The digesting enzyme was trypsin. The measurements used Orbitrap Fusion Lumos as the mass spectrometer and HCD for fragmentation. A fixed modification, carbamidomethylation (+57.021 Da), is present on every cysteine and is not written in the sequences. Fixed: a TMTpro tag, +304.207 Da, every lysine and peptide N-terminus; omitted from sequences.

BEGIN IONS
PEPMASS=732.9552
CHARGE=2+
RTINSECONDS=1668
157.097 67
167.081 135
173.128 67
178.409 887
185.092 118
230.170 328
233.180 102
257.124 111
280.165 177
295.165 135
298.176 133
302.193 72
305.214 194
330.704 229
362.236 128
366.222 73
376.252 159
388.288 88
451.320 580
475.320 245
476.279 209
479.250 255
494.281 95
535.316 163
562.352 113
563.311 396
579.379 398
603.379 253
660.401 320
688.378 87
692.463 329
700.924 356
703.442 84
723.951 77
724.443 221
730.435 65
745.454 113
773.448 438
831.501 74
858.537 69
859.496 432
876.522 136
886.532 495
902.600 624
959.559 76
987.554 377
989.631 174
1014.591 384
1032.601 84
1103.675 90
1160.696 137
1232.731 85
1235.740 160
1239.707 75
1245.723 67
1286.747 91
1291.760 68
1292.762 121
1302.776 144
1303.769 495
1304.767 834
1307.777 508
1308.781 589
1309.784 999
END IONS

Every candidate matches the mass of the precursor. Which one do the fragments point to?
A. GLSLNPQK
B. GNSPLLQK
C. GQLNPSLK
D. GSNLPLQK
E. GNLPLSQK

B, peptide GNSPLLQK.

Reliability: 0.99
Assigned peaks: 902.60 [y5], 451.32 [y1], 886.53 [b6], 773.45 [b5], 579.38 [y2], 563.31 [b3], 1014.59 [b7], 692.46 [y3], 724.44 [parent-17^2+], 476.28 [b2], 305.21 [tag ion], 280.17 [int SPL-18], 989.63 [y6], 535.32 [a3], 298.18 [int SPL], 362.24 [b1], 562.35 [y2-17], 745.45 [a5], 1103.68 [y7], 723.95 [parent-18^2+], 858.54 [a6]